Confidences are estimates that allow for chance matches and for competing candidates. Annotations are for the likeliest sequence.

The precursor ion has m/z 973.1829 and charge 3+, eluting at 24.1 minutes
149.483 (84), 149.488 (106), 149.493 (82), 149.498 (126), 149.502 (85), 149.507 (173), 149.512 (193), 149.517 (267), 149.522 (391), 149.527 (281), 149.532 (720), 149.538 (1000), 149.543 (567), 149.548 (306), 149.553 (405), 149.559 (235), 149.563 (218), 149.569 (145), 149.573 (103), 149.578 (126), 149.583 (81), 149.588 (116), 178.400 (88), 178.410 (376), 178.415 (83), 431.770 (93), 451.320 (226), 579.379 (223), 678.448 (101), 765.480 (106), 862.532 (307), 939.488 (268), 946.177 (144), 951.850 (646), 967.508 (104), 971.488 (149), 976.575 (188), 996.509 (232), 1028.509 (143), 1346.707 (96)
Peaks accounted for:
m/z 451.320: y1
m/z 579.379: y2
m/z 678.448: y3
m/z 765.480: y4
m/z 862.532: y5
m/z 431.770: y5²⁺
m/z 976.575: y6
m/z 971.488: b15²⁺
m/z 1028.509: b16²⁺
m/z 951.850: precursor-CH4SO³⁺
m/z 967.508: precursor-NH3³⁺
Peptide: (+304.21)-M(+15.99)TSQRPVSSTGINFDNPSVQK(+304.21)
Confidence: probable, 90%
PTMs: a TMTpro tag on the N-terminus, oxidation on M1 and a TMTpro tag on K21; Formula: C112[13C]14H207N31[15N]4O41S; Monoisotopic mass: 2916.5261 Da; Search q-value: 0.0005; Protein's organism: Homo sapiens; Precursor neutral mass: 2916.527 Da; Peptide ends: one end was not made by the enzyme; Residues whose order the peaks leave open: M1-D15

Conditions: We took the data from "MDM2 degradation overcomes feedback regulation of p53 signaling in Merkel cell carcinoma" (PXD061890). The specimen is from Homo sapiens. Cells lysed in 8 M urea/EPPS, reduced (TCEP), alkylated (iodoacetamide), methanol-chloroform precipitated, trypsin digested, TMT labelled and fractionated; analysed on Orbitrap Fusion Lumos. Proteins were subjected to digestion with trypsin. Which instrument and fragmentation? Orbitrap Fusion Lumos and HCD.